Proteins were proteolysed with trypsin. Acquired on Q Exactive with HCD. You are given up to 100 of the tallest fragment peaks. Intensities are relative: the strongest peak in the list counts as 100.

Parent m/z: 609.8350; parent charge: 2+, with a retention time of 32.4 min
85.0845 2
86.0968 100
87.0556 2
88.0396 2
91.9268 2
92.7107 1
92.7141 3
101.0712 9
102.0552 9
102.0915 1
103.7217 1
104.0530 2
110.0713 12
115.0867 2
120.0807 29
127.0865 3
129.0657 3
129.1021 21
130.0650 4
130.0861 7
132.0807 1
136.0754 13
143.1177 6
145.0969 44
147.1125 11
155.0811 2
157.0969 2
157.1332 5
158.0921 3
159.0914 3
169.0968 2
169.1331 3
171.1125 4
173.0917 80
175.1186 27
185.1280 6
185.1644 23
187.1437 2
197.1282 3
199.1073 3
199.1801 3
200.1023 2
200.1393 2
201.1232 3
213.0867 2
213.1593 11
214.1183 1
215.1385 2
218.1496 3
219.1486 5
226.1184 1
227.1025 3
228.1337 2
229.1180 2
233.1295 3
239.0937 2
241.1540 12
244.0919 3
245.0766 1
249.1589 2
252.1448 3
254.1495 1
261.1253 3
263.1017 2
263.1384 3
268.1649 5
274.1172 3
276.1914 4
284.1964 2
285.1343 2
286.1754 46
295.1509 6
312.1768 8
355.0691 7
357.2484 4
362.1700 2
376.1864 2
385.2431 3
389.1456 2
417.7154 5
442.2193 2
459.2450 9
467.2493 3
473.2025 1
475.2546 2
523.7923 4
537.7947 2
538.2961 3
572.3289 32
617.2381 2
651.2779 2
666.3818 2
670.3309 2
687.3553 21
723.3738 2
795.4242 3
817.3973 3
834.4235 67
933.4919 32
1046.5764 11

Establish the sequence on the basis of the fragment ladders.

Converting the precursor at m/z 609.8350 (2+) to neutral mass gives 1217.655 Da.

y series, reading in from the C-terminus, initial value water plus a proton (19.018):
y1 175.1186: +156.1008 = R
y2 312.1768: +137.0582 = H
y3 459.2450: +147.0682 = F
y4 572.3289: +113.0839 = L/I
y5 687.3553: +115.0264 = D
y6 834.4235: +147.0682 = F
y7 933.4919: +99.0684 = V
y8 1046.5764: +113.0845 = L/I
Mass difference, last y ion to MH+: 172.09 = possibly A + T (order not shown)

b ions in order from the N-terminus, measured from a proton (1.007):
b2 173.0917: +172.0844 = possibly A + T (order not shown)
b3 286.1754: +113.0837 = L/I
b4 385.2431: +99.0677 = V

What the steps support is <172.0844>LVFDLFHR; they leave the rest open. L is written for L/I.

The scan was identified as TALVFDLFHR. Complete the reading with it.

172.0844: TA, 172.085 by calculation
Whole peptide: calculated 1217.656 Da, measured 1217.655.

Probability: 99%
Peaks accounted for: imm(L/I) (86.0968), imm(D) (88.0396), imm(H) (110.0713), imm(F) (120.0807), a2 (145.0969), b2-18 (155.0811), internal AL-28 (157.1332), y1-17 (158.0921), b2 (173.0917), y1 (175.1186), internal AL (185.1280), internal LV-28 (185.1644), internal DL-28 (201.1232), internal LV (213.1593), internal DL (229.1180), internal FD (263.1017), b3-18 (268.1649), internal ALV (284.1964), internal FH (285.1343), b3 (286.1754), y2-17 (295.1509), y2 (312.1768), a4 (357.2484), internal VFD (362.1700), internal FDL (376.1864), b4 (385.2431), y6^2+ (417.7154), y3-17 (442.2193), y3 (459.2450), y7^2+ (467.2493), internal LVFD (475.2546), y8^2+ (523.7923), y4 (572.3289), y5-17 (670.3309), y5 (687.3553), y6-17 (817.3973), y6 (834.4235), y7 (933.4919), y8 (1046.5764)